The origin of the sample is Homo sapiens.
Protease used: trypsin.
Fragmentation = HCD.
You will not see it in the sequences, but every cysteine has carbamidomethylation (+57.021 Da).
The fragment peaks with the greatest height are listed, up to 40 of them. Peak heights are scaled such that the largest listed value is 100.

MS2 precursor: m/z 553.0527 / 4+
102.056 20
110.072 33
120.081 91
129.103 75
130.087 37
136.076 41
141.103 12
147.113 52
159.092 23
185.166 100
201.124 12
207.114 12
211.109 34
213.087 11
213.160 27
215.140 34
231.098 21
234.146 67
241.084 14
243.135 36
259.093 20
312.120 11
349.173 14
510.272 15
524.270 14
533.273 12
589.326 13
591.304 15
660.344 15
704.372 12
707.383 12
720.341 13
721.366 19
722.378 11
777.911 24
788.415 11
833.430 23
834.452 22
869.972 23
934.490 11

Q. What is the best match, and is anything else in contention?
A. VLEEALLSREHVLELEN(deam)SK
Assignment confidence: very high

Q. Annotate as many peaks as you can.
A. {"imm. E": 102.06, "imm. H": 110.07, "y1-H2O": 129.10, "y1-NH3": 130.09, "y1": 147.11, "a2": 185.17, "internal-LS": 201.12, "b2": 213.16, "internal-LE-CO": 215.14, "y4-NH3++": 231.10, "y2": 234.15, "internal-EE-H2O": 241.08, "internal-LE": 243.14, "internal-EE": 259.09, "y3": 349.17, "b5-H2O": 524.27, "y5": 591.30, "y6": 720.34, "y12++": 721.37, "y13++": 777.91, "y7": 833.43, "y14++": 834.45, "y15++": 869.97, "y16++": 934.49}